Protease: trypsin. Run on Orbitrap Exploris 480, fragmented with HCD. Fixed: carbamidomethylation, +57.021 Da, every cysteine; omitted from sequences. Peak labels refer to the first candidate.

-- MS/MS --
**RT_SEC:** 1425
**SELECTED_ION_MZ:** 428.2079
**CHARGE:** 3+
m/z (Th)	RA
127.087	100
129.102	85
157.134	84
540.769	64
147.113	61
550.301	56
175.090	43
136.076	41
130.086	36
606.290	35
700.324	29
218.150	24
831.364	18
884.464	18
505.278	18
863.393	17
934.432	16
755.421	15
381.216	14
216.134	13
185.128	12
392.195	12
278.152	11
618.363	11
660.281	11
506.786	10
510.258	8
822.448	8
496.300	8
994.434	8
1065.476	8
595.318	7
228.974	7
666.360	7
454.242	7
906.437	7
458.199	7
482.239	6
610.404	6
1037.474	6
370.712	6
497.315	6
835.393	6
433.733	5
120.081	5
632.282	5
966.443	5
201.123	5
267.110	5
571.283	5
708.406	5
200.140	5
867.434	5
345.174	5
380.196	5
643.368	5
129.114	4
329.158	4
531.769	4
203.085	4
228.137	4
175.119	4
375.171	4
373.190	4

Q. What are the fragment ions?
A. 147.113 (y(1) +K), 218.150 (y(2) +A), 381.216 (y(3) +Y), 510.258 (y(4) +E), 540.769 (y(9)++), 606.290 (y(10)++ +M), 203.085 (b(2) +AM), 660.281 (b(6)), 1065.476 (b(9) +IEY), 129.102 (y(1)-H2O), 130.086 (y(1)-NH3), 200.140 (y(2)-H2O), 201.123 (y(2)-NH3), 531.769 (y(9)-H2O++), 175.090 (a(2)), 632.282 (a(6)), 1037.474 (a(9)), 329.158 (internal GRD), 458.199 (internal GRDE), 129.114 (immonium R), 136.076 (immonium Y)

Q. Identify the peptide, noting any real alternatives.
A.
* AMGRDEIEYAK [0.99]
Likely interfering peptide: AISKEHILNMK, 3+, precursor 428.58. Ions: 185.128 (b(2)), 278.152 (y(2)), 392.195 (y(3)), 505.278 (y(4)), 618.363 (y(5)), 666.360 (b(6)), 755.421 (y(6)), 884.464 (y(7))